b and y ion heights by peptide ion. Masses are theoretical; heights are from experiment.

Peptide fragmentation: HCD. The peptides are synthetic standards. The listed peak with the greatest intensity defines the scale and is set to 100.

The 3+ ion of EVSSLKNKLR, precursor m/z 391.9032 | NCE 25
[175.119,3][y1] [229.118,2][b2] [265.674,2][y4 2+] [288.203,5][y2] [329.722,7][y5 2+] [416.298,3][y3]
[429.780,22][y7 2+] [473.296,100][y8 2+] [522.830,5][y9 2+] [530.341,8][y4] [658.436,5][y5] [771.520,1][y6]

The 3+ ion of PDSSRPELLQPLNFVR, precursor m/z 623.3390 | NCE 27
[175.119,4][y1] [213.087,9][b2] [274.187,1][y2] [300.119,1][b3] [373.221,32][y6 2+] [385.177,4][b7 2+]
[421.256,2][y3] [437.251,2][y7 2+] [441.719,18][b8 2+] [498.261,19][b9 2+] [535.299,12][y4] [543.252,3][b5]
[562.291,45][b10 2+] [610.817,2][b11 2+] [648.383,5][y5] [724.381,1][b13 2+] [741.433,3][y12 2+] [745.436,100][y6]
[769.348,3][b7] [784.949,2][y13 2+] [828.465,21][y14 2+] [873.494,12][y7] [882.432,14][b8] [885.979,23][y15 2+]
[986.578,2][y8] [995.516,23][b9] [1123.574,14][b10]

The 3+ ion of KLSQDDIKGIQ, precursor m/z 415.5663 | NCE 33
[147.076,100][y1] [242.186,23][b2] [260.160,11][y2] [317.182,4][y3] [329.218,6][b3] [445.277,19][y4]
[457.277,6][b4] [493.269,19][b9 2+] [549.811,4][b10 2+] [558.361,9][y5] [572.304,9][b5] [673.388,2][y6]
[687.331,19][b6] [800.415,13][b7]

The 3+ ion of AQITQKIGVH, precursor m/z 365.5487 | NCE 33
[156.077,100][y1] [200.103,13][b2] [255.145,5][y2] [312.167,20][y3] [391.730,8][y7 2+] [425.251,19][y4]
[553.346,15][y5] [681.404,3][y6] [782.452,8][y7] [783.472,3][b7]

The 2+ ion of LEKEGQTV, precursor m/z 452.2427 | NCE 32
[118.086,32][y1] [219.134,52][y2] [243.134,37][b2] [343.179,2][b6 2+] [393.703,4][b7 2+] [500.271,14][b4]
[533.257,3][y5] [557.293,6][b5] [661.352,100][y6] [685.352,21][b6] [786.399,9][b7] [790.394,67][y7]

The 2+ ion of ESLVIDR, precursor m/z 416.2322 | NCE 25
[175.119,12][y1] [217.082,5][b2] [251.653,5][y4 2+] [290.146,24][y2] [308.195,3][y5 2+] [330.166,3][b3]
[403.230,100][y3] [502.298,57][y4] [615.382,21][y5] [702.414,9][y6]

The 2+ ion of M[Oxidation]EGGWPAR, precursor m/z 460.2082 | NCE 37
[175.119,43][y1] [246.156,8][y2] [277.085,8][b2] [334.107,3][b3] [343.209,100][y3] [529.288,13][y4]
[586.310,23][y5] [643.331,75][y6] [772.374,19][y7]

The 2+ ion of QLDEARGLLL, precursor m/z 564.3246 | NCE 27
[132.102,47][y1] [242.150,20][b2] [245.186,45][y2] [357.177,3][b3] [385.693,1][b7 2+] [442.235,16][b8 2+]
[486.219,1][b4] [498.777,21][b9 2+] [571.393,8][y5] [642.430,24][y6] [713.358,2][b6] [770.379,2][b7]
[771.472,20][y7] [883.463,21][b8] [886.499,100][y8] [996.547,11][b9] [999.583,13][y9]